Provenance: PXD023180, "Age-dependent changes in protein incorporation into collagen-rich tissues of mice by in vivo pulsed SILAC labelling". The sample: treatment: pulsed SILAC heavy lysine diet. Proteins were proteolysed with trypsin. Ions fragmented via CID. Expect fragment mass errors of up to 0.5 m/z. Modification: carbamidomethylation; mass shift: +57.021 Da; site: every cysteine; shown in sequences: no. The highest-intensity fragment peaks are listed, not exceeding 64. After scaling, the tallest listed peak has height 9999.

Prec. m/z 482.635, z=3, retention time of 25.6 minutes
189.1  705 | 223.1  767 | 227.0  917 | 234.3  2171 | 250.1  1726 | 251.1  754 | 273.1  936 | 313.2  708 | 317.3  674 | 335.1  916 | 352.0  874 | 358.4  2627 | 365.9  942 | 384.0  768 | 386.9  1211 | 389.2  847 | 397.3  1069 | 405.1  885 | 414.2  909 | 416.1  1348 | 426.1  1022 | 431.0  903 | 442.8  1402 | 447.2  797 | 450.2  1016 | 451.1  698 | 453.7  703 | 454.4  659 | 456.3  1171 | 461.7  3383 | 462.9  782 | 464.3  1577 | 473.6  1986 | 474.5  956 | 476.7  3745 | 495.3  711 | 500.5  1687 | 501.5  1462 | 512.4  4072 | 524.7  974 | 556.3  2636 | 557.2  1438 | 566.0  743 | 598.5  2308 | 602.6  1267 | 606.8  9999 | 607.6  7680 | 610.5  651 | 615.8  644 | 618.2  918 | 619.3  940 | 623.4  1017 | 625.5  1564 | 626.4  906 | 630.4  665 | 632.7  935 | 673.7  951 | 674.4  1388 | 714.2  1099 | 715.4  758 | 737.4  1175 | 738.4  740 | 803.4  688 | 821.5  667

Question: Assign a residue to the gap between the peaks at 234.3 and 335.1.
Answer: Taking the difference yields 100.8, in agreement with threonine (T), residue mass 101.0.

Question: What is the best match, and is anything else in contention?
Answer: VK[+6.0201]TPEM[+15.9949]IIQK[+6.0201]PK[+6.0201] - 85%; else VK[+6.0201]TP[+15.9949]EMIIQK[+6.0201]PK[+6.0201] - 15%

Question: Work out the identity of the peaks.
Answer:
b2 234.3
y2 250.1
y5^2 313.2
b3-H2O 317.3
b3 335.1
parent-H2O^3 476.7
y4-NH3 495.3
y4 512.4
y9^2 556.3
y10^2 606.8
y5 625.5
b7-H2O 803.4
b7 821.5

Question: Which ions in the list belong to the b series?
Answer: b2, b3 and b7.

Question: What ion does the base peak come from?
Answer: The peak at m/z 606.8 belongs to y10^2, i.e. the last 10 residues (TPEMIIQKPK), charge 2+.